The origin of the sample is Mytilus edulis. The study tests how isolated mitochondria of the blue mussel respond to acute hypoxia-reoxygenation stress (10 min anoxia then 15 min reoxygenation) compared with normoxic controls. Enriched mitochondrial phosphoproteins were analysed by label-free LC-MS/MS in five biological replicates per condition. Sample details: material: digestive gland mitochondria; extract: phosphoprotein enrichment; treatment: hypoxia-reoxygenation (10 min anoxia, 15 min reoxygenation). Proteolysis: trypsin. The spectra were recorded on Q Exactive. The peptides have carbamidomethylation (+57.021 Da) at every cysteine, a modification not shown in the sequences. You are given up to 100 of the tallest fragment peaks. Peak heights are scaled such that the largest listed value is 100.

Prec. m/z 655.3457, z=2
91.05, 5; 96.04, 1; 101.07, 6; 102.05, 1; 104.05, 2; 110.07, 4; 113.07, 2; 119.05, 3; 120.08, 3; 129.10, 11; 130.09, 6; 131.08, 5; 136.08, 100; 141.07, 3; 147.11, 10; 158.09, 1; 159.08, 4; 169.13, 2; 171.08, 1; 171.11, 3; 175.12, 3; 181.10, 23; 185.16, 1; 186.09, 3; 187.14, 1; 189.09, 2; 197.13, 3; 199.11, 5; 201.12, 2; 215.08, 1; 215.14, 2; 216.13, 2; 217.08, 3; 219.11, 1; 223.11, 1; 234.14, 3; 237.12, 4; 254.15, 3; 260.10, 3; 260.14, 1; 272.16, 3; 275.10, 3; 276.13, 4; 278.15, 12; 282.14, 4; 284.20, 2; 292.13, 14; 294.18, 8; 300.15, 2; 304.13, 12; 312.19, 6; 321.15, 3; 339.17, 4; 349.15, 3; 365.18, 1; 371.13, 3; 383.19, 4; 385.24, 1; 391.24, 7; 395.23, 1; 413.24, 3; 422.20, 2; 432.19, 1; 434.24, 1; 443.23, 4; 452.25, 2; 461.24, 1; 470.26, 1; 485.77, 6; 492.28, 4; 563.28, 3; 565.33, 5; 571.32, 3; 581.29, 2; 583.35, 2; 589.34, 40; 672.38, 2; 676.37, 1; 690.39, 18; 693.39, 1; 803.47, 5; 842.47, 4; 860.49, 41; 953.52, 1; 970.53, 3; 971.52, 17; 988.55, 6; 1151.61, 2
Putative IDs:
  GTYQGLTPTIMK [0.99]
Theoretical neutral mass: 1308.6748 Da
Precursor error: +1.6 ppm
Bond coverage: 10 of 11
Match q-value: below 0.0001
Protein's organism: Mytilus edulis
Order not shown by the fragments: G1-T2
Peaks accounted for: {"101.07": "immonium Q", "104.05": "immonium M", "129.10": "y1-H2O+", "130.09": "y1-NH3+", "131.08": "a2+", "136.08": "immonium Y", "141.07": "b2-H2O+", "147.11": "y1+", "158.09": "int QG-CO", "159.08": "b2+", "171.11": "int GL", "181.10": "int TP-H2O", "186.09": "int QG", "187.14": "int LT-CO", "197.13": "int LT-H2O", "199.11": "int TP", "215.14": "int LT", "254.15": "int GLT-H2O", "260.14": "y2-H2O+", "272.16": "int GLT", "278.15": "y2+", "282.14": "int TPT-H2O", "292.13": "int YQ", "294.18": "int LTP-H2O", "300.15": "int TPT", "304.13": "b3-H2O+", "312.19": "int LTP", "349.15": "int YQG", "391.24": "y3+", "413.24": "int LTPT", "432.19": "b4-H2O+", "443.23": "int PTIM", "485.77": "y9-H2O++", "492.28": "y4+", "571.32": "y5-H2O+", "589.34": "y5+", "672.38": "y6-H2O+", "690.39": "y6+", "803.47": "y7+", "842.47": "y8-H2O+", "860.49": "y8+", "971.52": "y9-NH3+", "988.55": "y9+", "1151.61": "y10+"}